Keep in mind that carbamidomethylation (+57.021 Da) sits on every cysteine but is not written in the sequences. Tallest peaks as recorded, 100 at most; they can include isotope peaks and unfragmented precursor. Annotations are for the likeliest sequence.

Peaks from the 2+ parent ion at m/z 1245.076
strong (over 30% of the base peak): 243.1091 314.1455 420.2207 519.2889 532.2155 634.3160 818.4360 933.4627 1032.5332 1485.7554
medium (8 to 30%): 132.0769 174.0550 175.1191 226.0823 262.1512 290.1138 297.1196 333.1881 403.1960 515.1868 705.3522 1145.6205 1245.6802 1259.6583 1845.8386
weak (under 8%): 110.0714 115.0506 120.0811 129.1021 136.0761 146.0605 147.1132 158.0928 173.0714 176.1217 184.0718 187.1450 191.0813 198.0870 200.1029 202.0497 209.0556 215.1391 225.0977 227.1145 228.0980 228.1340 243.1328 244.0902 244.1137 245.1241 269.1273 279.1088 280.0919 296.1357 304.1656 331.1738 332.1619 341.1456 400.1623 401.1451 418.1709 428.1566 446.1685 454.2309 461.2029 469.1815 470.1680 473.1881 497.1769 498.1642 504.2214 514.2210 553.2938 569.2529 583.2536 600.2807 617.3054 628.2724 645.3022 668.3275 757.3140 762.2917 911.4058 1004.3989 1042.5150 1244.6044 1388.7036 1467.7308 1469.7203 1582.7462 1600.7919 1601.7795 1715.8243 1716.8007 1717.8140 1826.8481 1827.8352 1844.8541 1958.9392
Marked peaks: 1485.7554 y14; 243.1091 b2; 519.2889 y5; 818.4360 y8; 532.2155 b4; 1032.5332 y10; 420.2207 y4; 933.4627 y9; 314.1455 b3; 634.3160 y6; 705.3522 y7; 226.0823 b2-NH3; 290.1138 int(AW(diox)); 175.1191 y1; 1259.6583 y12; 297.1196 b3-NH3; 515.1868 b4-NH3; 1145.6205 y11; 333.1881 y3; 262.1512 y2; 403.1960 y4-NH3; 341.1456 int(PEN); 304.1656 int(W(diox)I-CO); 1844.8541 y17; 504.2214 a4; 1600.7919 y15; 454.2309 int(PENI); 617.3054 a5; 1715.8243 y16; 645.3022 b5; 296.1357 b3-H2O; 244.1137 b2 isotope; 418.1709 int(QAW(diox)); 473.1881 int(IEDD); 332.1619 int(W(diox)I); 243.1328 int(IE); 245.1241 y2-NH3; 228.1340 int(NI); 1388.7036 y13; 668.3275 int(PENIVD); 1826.8481 y17-H2O; 158.0928 y1-NH3; 215.1391 int(IE-CO); 200.1029 int(QA); 1004.3989 b8; 225.0977 b2-H2O; 176.1217 y1 isotope; 628.2724 b5-NH3; 461.2029 int(W(diox)IE); 757.3140 b6-NH3
Peptide: NQAW(diox)IEDDPENIVDLADVSASR (confidence 90%)
Elemental formula: C104H161N29O42
Calculated monoisotopic mass: 2488.1354 Da
Share of listed intensity explained: 78%
Bonds covered: 20 of 21
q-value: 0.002
Residues the ladder does not order: N1-Q2

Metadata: The study covers Spodoptera frugiperda and Trichoplusia ni. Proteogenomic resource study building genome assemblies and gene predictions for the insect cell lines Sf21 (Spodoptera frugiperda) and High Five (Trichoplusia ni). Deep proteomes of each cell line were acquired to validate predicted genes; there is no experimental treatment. Sample conditions: strain: Sf21; material: cells; extract: tryptic peptides, high pH reversed-phase prefractionated; method: MaxQuant Andromeda peak list, HCD FTMS. The digest was prepared with trypsin. Where isotope peaks gave a fragment's charge, it was converted to its singly charged m/z.